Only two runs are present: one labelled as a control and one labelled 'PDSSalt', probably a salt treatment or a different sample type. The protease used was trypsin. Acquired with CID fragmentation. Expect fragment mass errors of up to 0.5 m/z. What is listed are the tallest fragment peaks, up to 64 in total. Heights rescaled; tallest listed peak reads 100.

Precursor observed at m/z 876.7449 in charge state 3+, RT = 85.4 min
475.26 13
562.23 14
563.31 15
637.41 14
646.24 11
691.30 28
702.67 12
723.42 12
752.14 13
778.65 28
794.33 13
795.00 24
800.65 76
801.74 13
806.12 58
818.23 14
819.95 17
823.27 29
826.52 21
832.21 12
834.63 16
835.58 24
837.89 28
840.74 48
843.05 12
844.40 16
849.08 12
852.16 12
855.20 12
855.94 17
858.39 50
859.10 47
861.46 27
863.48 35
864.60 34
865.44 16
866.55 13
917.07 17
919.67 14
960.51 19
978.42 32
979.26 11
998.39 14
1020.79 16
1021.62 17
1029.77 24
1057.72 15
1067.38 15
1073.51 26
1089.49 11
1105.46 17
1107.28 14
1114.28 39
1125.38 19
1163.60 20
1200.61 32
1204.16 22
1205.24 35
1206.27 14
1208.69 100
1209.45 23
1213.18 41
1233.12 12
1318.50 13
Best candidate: LVPFNPEYLDESVM(+15.99)WTESGDVGK
Confidence: probable, 90%
Competing matches: n/a
Modifications: oxidation on M14
Calculated monoisotopic mass: 2627.2101 Da
Precursor error: +1.0 ppm
Share of listed intensity explained: 26%
Backbone bonds with an ion: 10 of 22
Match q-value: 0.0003
Measured neutral mass: 2627.213 Da
Residues the ladder does not order: L1-V2, P3-N5, P6-L9, D10-V13, W15-T16, G19-D20, G22-K23
Interpreted peaks: y21^2 1208.69, b21^2 1213.18, y9 978.42, y14^2 778.65, y7 691.30, b9 1073.51, y18^2 1029.77, b21-H2O^2 1204.16, b20^2 1163.60, y10 1125.38, y10^2 563.31, y6 562.23, y5 475.26, y9+i 979.26